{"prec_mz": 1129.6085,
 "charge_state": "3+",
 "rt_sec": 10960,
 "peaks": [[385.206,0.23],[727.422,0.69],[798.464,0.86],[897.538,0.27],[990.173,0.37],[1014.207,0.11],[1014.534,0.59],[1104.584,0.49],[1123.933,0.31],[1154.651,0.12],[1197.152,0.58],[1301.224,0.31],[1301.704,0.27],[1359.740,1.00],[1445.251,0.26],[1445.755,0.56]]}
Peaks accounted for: y(6) at 727.422, y(7) +A at 798.464, y(8) +V at 897.538, y(10) +EK at 1154.651, y(21)++ at 1104.584, y(23)++ +GK at 1197.152, y(26)++ +PID at 1359.740, y(28)++ +GN at 1445.251, b(4) at 385.206, parent-NH3+++ at 1123.933, y(28)++ isotope at 1445.755
First choice: VVDALGNPIDGKGPLGNTQTDAVEKVAPGVIWR
ID confidence: fairly high
Molecular formula: C150H244N42O47
Precursor mass error: +1.3 ppm
Cleavages seen: 9 of 32
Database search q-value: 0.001
Source protein: ATP synthase subunit alpha (atpA, Q88BX2)
Residues: 108-140
Taxon: Pseudomonas putida
Precursor neutral mass: 3385.804 Da
Order not shown by the fragments: V1-A4, G6-N7, P8-D10, G11-K12, G13-V23, E24-K25, P28-R33

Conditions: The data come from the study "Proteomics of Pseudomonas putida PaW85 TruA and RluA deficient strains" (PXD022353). The sample derives from Pseudomonas putida KT2440. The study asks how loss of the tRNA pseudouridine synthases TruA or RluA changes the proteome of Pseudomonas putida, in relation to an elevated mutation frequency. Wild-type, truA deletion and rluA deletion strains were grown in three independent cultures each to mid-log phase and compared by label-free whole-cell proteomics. Recorded for this sample: strain: PaW85 (KT2440 isogenic); material: whole cells; genotype: rluA deletion; medium: M9 glucose + casamino acids; time: mid-log phase. Peptides were generated by digestion with trypsin. Spectra from LTQ Orbitrap XL.